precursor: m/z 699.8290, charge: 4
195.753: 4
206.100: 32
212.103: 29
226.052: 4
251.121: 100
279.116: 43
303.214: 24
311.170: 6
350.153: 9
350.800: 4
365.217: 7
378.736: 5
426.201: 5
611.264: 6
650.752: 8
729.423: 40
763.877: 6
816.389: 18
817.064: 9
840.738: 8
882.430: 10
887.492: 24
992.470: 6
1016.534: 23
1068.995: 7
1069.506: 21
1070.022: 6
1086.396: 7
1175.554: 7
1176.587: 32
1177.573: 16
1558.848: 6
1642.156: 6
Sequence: MFAPNVDQMHVVNHC(cam)EGTPTVEKR
Estimated probability: 0.90
Competing matches: n/a
Modifications: carbamidomethylation on C15; Calculated mass: 2795.2942 Da; Mass error: -2.6 ppm; Backbone bonds with an ion: 9 of 23; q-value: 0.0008; Taxon: Salmo salar; Neutral mass: 2795.287 Da; Order not shown by the fragments: M1-F2, N5-V6, D7-V11, V12-C15, G17-T18, P19-E22, K23-R24
Explained peaks:
int PN: 212.103
a2+: 251.121
b2+: 279.116
y2+: 303.214
int PNV: 311.170
b3+: 350.153
y6++: 365.217
int PNVD: 426.201
y6+: 729.423
y13++: 763.877
y21+++: 816.389
y8+: 887.492
y9+: 1016.534
y18++: 1068.995
y20++: 1175.554

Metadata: The sample was taken from Salmo salar. Conditions of this sample: material: skin mucus; time: 7 weeks of feeding. Proteolysis was carried out with trypsin. Spectra were acquired by HCD fragmentation; the instrument was Q Exactive.